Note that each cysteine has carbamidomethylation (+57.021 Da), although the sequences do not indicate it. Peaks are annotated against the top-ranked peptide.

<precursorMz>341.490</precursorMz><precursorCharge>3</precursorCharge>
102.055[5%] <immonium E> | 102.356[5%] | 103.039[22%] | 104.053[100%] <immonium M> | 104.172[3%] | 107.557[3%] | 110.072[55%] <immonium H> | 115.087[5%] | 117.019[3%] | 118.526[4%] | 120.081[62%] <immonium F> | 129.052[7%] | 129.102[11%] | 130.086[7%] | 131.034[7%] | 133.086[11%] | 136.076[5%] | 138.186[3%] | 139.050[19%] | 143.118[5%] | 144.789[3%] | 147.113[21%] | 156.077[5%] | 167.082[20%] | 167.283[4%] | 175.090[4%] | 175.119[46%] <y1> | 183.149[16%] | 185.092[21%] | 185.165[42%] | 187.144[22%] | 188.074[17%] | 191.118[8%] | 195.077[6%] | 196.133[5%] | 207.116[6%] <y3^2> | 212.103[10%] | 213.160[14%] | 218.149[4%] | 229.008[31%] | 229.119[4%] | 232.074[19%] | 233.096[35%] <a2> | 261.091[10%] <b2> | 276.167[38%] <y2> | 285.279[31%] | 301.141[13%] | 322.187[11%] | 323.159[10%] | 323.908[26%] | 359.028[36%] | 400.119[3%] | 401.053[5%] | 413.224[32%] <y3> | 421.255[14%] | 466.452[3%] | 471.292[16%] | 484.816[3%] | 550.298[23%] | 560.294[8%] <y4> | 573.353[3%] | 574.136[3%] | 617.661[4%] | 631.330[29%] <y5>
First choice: MEMAFHTR (very high)
Molecular formula: C43H67N13O12S2; Calculated monoisotopic mass: 1021.4474 Da; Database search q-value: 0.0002; Stretches of unproven order: M1-E2

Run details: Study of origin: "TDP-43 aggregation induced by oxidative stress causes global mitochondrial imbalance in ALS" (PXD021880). The sample under study is from Mus musculus. The enzyme used for digestion was trypsin. Mass spectrometer: Q Exactive HF. Where isotope peaks gave a fragment's charge, it was converted to its singly charged m/z.